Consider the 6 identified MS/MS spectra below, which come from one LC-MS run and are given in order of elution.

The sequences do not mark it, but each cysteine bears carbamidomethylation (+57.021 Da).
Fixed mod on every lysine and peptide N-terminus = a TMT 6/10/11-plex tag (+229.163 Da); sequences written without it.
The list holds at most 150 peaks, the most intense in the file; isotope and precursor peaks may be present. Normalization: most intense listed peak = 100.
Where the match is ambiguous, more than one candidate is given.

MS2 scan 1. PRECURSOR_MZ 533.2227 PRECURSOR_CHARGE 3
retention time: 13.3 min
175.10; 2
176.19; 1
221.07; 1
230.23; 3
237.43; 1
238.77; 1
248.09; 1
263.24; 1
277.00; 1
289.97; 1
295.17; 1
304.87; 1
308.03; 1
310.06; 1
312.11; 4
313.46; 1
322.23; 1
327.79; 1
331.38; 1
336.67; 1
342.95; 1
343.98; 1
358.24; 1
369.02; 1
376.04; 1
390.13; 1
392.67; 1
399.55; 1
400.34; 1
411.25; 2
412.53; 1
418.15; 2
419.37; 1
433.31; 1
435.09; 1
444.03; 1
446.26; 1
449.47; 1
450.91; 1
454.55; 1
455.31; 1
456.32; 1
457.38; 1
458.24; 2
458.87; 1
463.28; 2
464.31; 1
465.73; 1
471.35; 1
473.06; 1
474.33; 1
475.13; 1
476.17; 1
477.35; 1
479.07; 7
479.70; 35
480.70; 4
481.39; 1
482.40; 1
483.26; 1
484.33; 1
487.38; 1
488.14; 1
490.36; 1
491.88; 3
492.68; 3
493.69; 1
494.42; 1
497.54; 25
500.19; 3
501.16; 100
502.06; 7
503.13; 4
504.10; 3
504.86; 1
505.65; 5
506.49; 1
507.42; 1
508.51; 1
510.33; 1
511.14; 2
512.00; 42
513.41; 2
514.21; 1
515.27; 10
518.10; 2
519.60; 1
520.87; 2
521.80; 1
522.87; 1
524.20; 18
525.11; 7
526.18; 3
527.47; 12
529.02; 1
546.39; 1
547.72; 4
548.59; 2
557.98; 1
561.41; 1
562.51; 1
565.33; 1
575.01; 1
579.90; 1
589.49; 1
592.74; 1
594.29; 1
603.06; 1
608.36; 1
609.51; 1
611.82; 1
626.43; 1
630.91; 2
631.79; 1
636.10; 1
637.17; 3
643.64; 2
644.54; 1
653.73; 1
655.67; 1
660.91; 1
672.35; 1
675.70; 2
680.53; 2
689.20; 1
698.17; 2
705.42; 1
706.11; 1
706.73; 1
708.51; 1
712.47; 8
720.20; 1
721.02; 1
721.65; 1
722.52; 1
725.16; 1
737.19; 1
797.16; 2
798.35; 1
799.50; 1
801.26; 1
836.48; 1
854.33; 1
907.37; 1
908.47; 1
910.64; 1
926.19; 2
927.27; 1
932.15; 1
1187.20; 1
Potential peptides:
1. CSCCEM(ox)NVHR - high
Residues the ladder does not order: C1-C3, M6-N7
Marked peaks: y1 at 175.10; y2 at 312.11; y3 at 411.25; precursor-18^3+ at 527.47; b3 at 637.17; b8^2+ at 643.64; b9^2+ at 712.47; b4 at 797.16; b4 M+1 at 798.35; b5 at 926.19; b5 M+1 at 927.27

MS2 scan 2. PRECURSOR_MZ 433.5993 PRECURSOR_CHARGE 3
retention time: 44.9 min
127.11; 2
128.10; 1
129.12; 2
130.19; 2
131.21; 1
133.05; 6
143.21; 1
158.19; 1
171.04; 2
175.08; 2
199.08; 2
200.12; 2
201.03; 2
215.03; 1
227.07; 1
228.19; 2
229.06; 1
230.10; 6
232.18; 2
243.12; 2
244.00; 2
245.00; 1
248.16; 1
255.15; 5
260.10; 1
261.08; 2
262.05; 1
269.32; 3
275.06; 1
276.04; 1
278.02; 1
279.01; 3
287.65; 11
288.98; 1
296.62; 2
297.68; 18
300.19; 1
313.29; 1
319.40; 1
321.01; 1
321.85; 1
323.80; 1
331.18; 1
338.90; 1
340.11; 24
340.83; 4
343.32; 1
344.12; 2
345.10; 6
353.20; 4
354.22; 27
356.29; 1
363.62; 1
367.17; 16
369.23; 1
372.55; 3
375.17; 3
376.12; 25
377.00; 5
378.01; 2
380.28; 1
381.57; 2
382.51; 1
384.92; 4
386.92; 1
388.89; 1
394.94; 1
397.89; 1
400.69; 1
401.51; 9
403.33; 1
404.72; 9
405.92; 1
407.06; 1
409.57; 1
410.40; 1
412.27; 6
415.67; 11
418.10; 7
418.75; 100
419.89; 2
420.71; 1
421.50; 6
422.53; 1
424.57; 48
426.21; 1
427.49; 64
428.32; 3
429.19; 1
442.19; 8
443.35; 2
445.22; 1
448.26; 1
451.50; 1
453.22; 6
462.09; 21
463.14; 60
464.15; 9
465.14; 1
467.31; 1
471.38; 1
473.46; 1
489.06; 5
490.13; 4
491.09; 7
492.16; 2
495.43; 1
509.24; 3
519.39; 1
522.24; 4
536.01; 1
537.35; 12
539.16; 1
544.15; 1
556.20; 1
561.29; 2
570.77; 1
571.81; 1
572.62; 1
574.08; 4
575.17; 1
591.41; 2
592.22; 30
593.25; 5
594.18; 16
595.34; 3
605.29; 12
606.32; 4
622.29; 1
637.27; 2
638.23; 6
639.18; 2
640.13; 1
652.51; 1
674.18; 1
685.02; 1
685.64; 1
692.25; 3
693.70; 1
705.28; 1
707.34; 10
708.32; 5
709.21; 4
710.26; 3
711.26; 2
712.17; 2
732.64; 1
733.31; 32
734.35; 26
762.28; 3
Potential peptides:
1. HGIGLESK - very high
Residues the ladder does not order: G2-I3
Marked peaks: b4^2+ at 297.68; y4^2+ at 353.20; b5^2+ at 354.22; b1 at 367.17; y1 at 376.12; y1 M+1 at 377.00; b6^2+ at 418.75; precursor-18^3+ at 427.49; b7^2+ at 462.09; y2 at 463.14; y2 M+1 at 464.15; a3 at 509.24; b3 at 537.35; y3 at 592.22; y3 M+1 at 593.25; b4 at 594.18; b4 M+1 at 595.34; b5 at 707.34; b5 M+1 at 708.32; y5 at 762.28

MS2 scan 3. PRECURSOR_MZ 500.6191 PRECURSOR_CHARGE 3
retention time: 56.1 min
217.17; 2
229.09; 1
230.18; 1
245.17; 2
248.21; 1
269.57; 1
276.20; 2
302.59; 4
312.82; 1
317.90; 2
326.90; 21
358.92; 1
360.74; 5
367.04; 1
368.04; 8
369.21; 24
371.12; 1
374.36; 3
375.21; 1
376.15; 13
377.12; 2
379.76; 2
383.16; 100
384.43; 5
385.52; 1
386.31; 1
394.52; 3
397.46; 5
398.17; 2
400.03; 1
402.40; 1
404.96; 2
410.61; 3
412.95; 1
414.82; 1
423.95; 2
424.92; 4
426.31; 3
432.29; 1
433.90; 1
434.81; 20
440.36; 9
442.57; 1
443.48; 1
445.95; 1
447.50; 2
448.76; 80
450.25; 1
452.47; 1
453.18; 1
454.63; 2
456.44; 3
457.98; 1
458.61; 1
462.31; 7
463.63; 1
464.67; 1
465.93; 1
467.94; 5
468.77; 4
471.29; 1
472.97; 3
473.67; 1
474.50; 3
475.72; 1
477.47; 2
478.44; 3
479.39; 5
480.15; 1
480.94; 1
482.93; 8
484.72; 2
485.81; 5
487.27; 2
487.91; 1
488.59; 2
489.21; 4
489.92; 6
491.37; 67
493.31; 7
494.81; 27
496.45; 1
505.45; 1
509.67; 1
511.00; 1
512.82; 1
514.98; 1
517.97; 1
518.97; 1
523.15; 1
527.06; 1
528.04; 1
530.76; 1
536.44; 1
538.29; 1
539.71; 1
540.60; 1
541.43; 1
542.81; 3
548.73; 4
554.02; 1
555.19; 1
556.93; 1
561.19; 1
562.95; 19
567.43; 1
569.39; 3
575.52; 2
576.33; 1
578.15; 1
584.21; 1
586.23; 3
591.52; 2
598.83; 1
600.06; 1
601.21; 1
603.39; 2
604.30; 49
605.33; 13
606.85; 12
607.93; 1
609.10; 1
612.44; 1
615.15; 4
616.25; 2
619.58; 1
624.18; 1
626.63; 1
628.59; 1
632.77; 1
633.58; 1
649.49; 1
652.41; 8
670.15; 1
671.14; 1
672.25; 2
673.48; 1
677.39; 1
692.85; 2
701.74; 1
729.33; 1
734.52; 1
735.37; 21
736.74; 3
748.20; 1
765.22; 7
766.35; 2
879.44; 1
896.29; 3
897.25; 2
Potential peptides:
1. HNGNIMLDK - very high
Residues the ladder does not order: H1-N4
Marked peaks: b4^2+ at 326.90; y1 at 376.15; y1 M+1 at 377.12; b5^2+ at 383.16; y5^2+ at 424.92; b6^2+ at 448.76; y2 at 491.37; precursor-18^3+ at 494.81; b8^2+ at 562.95; y3 at 604.30; y3 M+1 at 605.33; b4 at 652.41; y4 at 735.37; b5 at 765.22; b5 M+1 at 766.35; b6 at 896.29; b6 M+1 at 897.25

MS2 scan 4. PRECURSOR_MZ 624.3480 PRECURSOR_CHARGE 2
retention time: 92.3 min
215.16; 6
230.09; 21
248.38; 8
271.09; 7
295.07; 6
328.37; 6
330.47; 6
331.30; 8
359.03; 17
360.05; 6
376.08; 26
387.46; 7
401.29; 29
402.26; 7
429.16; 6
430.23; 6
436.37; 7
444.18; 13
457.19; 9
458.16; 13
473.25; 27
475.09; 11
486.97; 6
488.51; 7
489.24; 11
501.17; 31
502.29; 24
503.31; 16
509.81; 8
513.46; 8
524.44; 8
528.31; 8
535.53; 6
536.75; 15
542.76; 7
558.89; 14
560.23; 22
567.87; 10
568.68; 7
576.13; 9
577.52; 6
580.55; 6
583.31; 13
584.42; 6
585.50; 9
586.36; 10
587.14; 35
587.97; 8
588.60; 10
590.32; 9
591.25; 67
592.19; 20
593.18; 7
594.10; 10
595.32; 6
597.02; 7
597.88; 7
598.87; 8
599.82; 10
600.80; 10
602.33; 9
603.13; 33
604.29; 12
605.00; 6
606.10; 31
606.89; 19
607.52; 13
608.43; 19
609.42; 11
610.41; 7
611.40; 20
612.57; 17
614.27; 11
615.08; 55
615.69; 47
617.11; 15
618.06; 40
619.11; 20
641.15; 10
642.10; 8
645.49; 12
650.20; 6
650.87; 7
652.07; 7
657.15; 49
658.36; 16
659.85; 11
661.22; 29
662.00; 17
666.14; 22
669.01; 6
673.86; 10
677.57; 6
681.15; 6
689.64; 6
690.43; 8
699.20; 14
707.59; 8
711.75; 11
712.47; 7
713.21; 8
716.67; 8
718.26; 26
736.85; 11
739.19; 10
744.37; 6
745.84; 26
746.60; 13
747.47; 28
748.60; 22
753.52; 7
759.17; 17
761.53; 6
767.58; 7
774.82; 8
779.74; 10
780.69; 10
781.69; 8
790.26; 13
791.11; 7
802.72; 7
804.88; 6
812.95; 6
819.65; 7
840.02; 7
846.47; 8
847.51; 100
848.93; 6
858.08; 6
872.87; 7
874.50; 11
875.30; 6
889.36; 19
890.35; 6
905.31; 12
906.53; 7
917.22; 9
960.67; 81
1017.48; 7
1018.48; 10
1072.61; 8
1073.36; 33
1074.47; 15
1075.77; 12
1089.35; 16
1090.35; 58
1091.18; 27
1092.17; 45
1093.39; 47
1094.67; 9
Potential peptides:
1. EVEMEIIR - very high
Residues the ladder does not order: none
Marked peaks: y2-17 at 271.09; b1 at 359.03; b1 M+1 at 360.05; y3 at 401.29; y3 M+1 at 402.26; a2 at 430.23; b2 at 458.16; b3 at 587.14; b3 M+1 at 587.97; precursor-18^2+ at 615.08; y5 at 661.22; b4 at 718.26; y6 at 790.26; y6 M+1 at 791.11; b5 at 847.51; y7 at 889.36; y7 M+1 at 890.35; b7 at 1073.36; b7 M+1 at 1074.47

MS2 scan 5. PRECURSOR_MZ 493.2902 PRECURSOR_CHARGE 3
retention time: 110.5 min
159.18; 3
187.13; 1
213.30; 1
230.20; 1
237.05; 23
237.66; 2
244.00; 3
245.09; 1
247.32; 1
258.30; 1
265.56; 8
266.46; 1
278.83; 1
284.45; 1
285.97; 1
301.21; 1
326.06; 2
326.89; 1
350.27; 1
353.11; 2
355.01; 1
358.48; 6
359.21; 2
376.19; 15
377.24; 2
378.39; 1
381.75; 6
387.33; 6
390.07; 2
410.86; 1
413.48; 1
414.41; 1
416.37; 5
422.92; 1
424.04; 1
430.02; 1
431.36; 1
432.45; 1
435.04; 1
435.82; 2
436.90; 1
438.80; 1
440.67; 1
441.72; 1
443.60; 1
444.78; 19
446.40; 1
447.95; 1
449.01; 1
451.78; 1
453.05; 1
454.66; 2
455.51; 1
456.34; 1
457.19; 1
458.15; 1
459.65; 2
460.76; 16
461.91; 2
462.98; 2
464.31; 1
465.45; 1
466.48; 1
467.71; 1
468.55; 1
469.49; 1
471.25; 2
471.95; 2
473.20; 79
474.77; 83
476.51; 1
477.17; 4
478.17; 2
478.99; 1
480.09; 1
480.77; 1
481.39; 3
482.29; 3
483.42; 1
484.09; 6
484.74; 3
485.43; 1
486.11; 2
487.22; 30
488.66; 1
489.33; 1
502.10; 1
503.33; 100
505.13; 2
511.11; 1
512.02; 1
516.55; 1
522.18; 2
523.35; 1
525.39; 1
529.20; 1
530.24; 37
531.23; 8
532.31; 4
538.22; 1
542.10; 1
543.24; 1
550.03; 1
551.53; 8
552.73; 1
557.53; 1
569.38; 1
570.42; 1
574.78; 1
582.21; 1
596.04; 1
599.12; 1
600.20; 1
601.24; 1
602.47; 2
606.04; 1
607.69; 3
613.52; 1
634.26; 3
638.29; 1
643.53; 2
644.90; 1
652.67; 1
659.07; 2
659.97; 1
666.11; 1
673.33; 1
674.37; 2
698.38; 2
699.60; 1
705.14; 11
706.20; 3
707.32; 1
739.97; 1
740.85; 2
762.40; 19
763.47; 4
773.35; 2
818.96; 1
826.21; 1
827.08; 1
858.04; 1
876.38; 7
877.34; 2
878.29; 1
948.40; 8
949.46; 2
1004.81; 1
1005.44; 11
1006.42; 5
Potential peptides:
1. LQYAGWGPK - very high
Residues the ladder does not order: L1-Q2
Marked peaks: y2^2+ at 237.05; y3^2+ at 265.56; b4^2+ at 353.11; y1 at 376.19; y1 M+1 at 377.24; b5^2+ at 381.75; y5^2+ at 387.33; b2 at 471.25; y2 at 473.20; b6^2+ at 474.77; precursor-18^3+ at 487.22; b7^2+ at 503.33; y3 at 530.24; y3 M+1 at 531.23; b8^2+ at 551.53; b3 at 634.26; b5 at 762.40; b5 M+1 at 763.47; b6 at 948.40; b6 M+1 at 949.46; b7 at 1005.44; b7 M+1 at 1006.42

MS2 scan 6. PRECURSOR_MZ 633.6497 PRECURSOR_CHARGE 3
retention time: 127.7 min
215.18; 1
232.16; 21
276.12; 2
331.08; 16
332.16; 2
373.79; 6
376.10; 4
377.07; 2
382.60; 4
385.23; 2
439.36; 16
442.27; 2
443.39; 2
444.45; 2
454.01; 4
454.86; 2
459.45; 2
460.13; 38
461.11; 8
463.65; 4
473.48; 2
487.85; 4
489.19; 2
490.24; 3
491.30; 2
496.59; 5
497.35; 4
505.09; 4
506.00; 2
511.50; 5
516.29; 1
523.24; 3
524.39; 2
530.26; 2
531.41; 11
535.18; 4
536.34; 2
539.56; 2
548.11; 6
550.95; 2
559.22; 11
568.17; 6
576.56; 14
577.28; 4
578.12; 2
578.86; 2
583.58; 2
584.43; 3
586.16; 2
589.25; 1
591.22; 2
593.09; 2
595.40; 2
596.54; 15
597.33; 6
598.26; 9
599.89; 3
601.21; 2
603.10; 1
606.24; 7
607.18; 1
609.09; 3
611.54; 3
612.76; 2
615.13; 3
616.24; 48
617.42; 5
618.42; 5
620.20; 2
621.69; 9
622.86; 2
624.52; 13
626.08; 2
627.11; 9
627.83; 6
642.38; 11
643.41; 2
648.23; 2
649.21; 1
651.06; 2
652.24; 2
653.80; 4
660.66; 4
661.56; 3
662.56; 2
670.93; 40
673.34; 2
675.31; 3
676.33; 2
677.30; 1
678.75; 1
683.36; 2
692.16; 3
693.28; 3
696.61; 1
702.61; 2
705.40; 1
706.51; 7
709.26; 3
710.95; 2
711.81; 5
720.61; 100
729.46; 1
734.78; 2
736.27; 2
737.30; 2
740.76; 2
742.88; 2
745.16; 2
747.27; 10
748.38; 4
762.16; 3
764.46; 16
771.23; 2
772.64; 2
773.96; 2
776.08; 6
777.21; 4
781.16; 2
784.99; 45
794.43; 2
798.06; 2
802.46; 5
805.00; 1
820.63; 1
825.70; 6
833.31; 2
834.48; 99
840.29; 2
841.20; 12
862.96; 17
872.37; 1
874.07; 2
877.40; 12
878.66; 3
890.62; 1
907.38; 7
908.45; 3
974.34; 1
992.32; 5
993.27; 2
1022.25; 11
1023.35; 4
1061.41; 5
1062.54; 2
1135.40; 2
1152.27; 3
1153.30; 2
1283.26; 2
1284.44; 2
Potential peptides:
1. FTQSALDCMGVEVGR - very high
From protein: Dynactin subunit 1 (Dctn1, O08788)
Residues the ladder does not order: F1-Q3, S4-A5
Marked peaks: y2 at 232.16; y3 at 331.08; b6^2+ at 439.36; y4 at 460.13; y4 M+1 at 461.11; y5 at 559.22; b8^2+ at 576.56; y6-18 at 598.26; b3 at 606.24; b3 M+1 at 607.18; y6 at 616.24; y6 M+1 at 617.42; b9^2+ at 642.38; b10^2+ at 670.93; b4-18 at 675.31; b11^2+ at 720.61; y7 at 747.27; y7 M+1 at 748.38; b5 at 764.46; b12^2+ at 784.99; b13^2+ at 834.48; b14^2+ at 862.96; b6 at 877.40; y8 at 907.38; y8 M+1 at 908.45; y9 at 1022.25; y9 M+1 at 1023.35

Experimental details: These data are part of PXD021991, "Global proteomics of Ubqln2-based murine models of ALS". Species listed for the study: Homo sapiens and Mus musculus. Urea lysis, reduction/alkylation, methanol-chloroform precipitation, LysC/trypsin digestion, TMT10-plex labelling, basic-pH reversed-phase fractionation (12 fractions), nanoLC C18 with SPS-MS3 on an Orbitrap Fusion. Recorded for this sample: material: hippocampus; tmt channels: Ubqln2 knockout and wild type littermates mixed; method: TMT10-plex SPS-MS3, Orbitrap Fusion; fraction: 8. Digestion was done with trypsin. Which fragmentation method? CID. Expect fragment mass errors of up to 0.5 m/z.